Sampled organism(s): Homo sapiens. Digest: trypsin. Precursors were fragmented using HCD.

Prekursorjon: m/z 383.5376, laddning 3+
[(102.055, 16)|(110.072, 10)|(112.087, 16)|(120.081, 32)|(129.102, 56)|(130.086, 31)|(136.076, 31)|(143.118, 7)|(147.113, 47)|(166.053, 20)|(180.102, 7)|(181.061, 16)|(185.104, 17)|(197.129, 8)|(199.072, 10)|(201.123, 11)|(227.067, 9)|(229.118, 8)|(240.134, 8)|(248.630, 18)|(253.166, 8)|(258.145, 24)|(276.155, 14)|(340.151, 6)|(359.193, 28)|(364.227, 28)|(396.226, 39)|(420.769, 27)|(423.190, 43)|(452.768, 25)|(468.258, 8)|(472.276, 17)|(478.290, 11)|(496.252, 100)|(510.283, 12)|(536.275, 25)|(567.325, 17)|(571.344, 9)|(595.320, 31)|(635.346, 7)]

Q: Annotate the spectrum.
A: y1 +K 147.113, y2 +E 276.155, y3 +M[+15.9949] 423.190, y4 +L 536.275, y5 +V 635.346, y6(2+) +R 396.226, y7(2+) +L 452.768, y8(2+) +D 510.283, y1-H2O 129.102, y1-NH3 130.086, y2-H2O 258.145, y3-CH4SO 359.193, y4-CH4SO 472.276, y5-CH4SO 571.344, y6-CH4SO(2+) 364.227, y7-CH4SO(2+) 420.769, b2-H2O 227.067, b3-H2O 340.151, b4-H2O 496.252, b4-H2O(2+) 248.630, b5-H2O 595.320, a1 102.055, internal DL-CO 201.123, internal DL 229.118, Imm-R-NH3 112.087

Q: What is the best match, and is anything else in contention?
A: EDLRVLM[+15.9949]EK (very strong)

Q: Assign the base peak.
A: The m/z 496.252 peak is b4-H2O, meaning the first 4 residues (EDLR), charge 1+ after loss of water.

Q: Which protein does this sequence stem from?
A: Protein S100-A10 (S100A10, P60903), residues 29 to 37.

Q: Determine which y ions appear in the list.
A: y1, y2, y3, y4, y5, y6, y7 and y8.